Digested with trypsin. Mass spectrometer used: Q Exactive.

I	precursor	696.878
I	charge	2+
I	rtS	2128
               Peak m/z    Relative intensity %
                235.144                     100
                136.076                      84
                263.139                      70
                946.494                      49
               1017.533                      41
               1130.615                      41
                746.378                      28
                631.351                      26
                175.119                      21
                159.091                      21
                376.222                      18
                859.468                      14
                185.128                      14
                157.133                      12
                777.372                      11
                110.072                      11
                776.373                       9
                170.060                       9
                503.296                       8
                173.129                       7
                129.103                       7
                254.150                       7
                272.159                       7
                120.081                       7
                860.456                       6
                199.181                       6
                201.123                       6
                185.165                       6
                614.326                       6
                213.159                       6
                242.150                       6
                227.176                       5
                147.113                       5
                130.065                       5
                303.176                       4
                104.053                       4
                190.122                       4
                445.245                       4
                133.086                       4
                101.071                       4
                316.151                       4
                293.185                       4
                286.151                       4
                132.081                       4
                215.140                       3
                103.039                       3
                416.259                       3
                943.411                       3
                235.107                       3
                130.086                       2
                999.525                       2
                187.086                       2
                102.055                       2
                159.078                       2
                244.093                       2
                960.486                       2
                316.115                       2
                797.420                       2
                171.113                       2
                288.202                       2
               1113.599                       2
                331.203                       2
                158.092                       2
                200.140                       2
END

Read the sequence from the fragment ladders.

Precursor record: m/z 696.878 | charge 2+ | neutral mass 1391.741 Da.

y series, read from the C-terminus, starting from water plus a proton (19.018):
y1 175.119: +156.101 = R
y2 303.176: +128.057 = Q
y3 416.259: +113.083 = L/I
y4 503.296: +87.037 = S
y5 631.351: +128.055 = Q
y6 746.378: +115.027 = D
y7 859.468: +113.090 = L/I
y8 946.494: +87.026 = S
y9 1017.533: +71.039 = A
y10 1130.615: +113.082 = L/I
Remaining mass between the last y ion and MH+: 262.13 = a gap (could be V + Y, in either order)

b ions in order from the N-terminus, measured from a proton (1.007):
b2 263.139: +262.132 = a gap (could be V + Y, in either order)
b3 376.222: +113.083 = L/I

Combined: <gap 262.132>LASLDQSLQR. These steps give only the mass of each gap. Leu and Ile weigh the same, so both are written L.

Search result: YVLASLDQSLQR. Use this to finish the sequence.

The gap of 262.132 is YV, calculated 262.132.
Calculated mass 1391.741 Da; observed 1391.741 Da.

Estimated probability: 99%
Annotated peaks: y1 175.119; y2 303.176; y3 416.259; y4 503.296; y5 631.351; y6 746.378; y7 859.468; y8 946.494; y9 1017.533; y10 1130.615; b2 263.139; b3 376.222; y1-NH3 158.092; y2-NH3 286.151; y5-NH3 614.326; y9-H2O 999.525; a2 235.144; int(LA-CO) 157.133; int(AS) 159.078; int(SL-CO) 173.129; int(LA) 185.128; int(VL-CO) 185.165; int(SL) 201.123; int(VL) 213.159; int(LQ) 242.150; int(DQ) 244.093; int(LAS-H2O) 254.150; int(LAS) 272.159; int(SLD) 316.151; Q immonium 101.071; Y immonium 136.076